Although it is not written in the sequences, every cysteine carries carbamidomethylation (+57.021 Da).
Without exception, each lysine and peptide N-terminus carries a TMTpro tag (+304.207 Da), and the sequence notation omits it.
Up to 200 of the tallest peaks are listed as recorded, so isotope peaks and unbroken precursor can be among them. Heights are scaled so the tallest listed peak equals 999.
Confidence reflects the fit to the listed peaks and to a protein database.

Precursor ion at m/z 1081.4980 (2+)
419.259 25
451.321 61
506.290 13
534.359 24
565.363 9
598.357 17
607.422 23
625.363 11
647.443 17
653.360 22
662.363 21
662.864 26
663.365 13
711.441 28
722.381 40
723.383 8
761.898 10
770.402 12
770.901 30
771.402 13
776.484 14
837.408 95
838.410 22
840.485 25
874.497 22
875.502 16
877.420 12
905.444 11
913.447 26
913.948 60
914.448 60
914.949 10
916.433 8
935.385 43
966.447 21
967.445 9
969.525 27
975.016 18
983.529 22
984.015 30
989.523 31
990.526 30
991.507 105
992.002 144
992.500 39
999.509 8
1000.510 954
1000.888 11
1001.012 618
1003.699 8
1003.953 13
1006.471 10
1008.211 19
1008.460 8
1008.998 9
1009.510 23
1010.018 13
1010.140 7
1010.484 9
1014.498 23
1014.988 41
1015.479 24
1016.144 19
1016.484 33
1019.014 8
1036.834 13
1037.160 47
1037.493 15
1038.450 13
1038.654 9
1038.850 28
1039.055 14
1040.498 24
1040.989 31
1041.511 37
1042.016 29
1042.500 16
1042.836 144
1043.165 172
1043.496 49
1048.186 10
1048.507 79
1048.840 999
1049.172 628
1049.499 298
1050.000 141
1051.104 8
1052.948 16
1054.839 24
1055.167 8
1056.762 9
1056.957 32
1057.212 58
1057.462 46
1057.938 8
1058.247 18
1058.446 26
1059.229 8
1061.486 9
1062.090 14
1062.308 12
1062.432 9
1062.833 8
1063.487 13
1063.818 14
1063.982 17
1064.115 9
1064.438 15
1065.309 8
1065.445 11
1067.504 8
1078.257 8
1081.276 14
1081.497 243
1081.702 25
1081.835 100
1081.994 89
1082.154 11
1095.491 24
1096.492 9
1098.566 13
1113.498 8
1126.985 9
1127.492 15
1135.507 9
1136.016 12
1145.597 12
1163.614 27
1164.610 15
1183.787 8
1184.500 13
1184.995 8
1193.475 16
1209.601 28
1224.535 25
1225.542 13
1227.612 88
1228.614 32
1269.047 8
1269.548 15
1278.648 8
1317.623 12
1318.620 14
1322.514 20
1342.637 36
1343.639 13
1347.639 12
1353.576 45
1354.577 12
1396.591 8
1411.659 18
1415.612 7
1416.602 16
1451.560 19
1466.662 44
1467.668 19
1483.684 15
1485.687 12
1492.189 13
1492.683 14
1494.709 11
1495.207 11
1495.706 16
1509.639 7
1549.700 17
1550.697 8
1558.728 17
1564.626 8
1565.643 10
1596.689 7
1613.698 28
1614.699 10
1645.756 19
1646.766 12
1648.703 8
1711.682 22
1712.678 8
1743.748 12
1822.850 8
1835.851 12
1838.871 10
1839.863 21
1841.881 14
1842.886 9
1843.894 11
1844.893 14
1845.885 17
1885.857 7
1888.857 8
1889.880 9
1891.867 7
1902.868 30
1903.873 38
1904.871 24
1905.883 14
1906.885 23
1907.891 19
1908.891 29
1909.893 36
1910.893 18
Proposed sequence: NSFS(+79.97)DEEEELM(+15.99)K
Confidence: 0.99
Chemical formula: C76[13C]14H143N16[15N]4O36PS | Calculated monoisotopic mass: 2160.9783 Da | Precursor mass error: +1.4 ppm | Protein match: Kelch domain-containing protein, putative (PF3D7_1468100, Q8IKF6) | Residues: 764-775 | Protein's organism: Plasmodium falciparum | Measured neutral mass: 2160.981 Da
Peak annotations: 419.259: b1; 451.321: y1; 506.290: b2; 534.359: y2-64; 598.357: y2; 625.363: a3; 647.443: y3-64; 653.360: b3; 711.441: y3; 722.381: b4-98; 723.383: b4-98 isotope; 776.484: y4-64; 837.408: b5-98; 838.410: b5-98 isotope; 840.485: y4; 935.385: b5; 966.447: b6-98; 967.445: b6-98 isotope; 969.525: y5; 1049.499: parent-64^2; 1050.000: parent-64^2 isotope; 1064.438: b6; 1065.445: b6 isotope; 1081.497: parent^2; 1081.994: parent^2 isotope; 1095.491: b7-98; 1096.492: b7-98 isotope; 1098.566: y6; 1163.614: y7-64; 1164.610: y7-64 isotope; 1193.475: b7; 1209.601: y7-18; 1224.535: b8-98; 1225.542: b8-98 isotope; 1227.612: y7; 1228.614: y7 isotope; 1278.648: y8-64; 1322.514: b8; 1342.637: y8; 1343.639: y8 isotope; 1353.576: b9-98; 1354.577: b9-98 isotope; 1411.659: y9-98; 1451.560: b9; 1466.662: b10-98; 1467.668: b10-98 isotope; 1509.639: y9; 1558.728: y10-98; 1613.698: b11-98; 1614.699: b11-98 isotope; 1645.756: y11-98; 1646.766: y11-98 isotope; 1711.682: b11; 1712.678: b11 isotope; 1743.748: y11

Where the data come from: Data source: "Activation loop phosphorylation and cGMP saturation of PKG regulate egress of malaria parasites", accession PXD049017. Sampled organism(s): Plasmodium falciparum 3D7. The sample: strain: 3D7; material: schizonts; treatment: compound 2 for 2 h then washout for 15 min; extract: phosphopeptides (SMOAC TiO2 and Fe-NTA), high pH reversed-phase fraction; tmt mix: PKG-GFP control, pkg T695A and pkg T695E lines (rapamycin treated), 3 biological x 2 technical replicates; fraction: 4. The enzyme used for digestion was trypsin. The instrument was Orbitrap Eclipse, and the fragmentation method was CID.